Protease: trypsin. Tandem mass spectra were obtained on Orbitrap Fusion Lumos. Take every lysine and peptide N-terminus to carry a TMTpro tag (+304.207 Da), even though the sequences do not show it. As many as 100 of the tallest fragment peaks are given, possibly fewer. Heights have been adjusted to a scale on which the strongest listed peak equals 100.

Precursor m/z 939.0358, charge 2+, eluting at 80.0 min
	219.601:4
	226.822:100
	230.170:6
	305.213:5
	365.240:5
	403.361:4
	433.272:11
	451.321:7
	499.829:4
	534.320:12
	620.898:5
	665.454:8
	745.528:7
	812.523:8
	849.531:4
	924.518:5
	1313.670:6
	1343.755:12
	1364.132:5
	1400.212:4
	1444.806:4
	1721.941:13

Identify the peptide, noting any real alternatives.
QTPESFAFTLK
Match probability: 99%

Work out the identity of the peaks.
451.321 (y1) | 665.454 (y3) | 812.523 (y4) | 1343.755 (y9) | 1444.806 (y10) | 433.272 (b1) | 534.320 (b2) | 1313.670 (b9) | 305.213 (intact tag)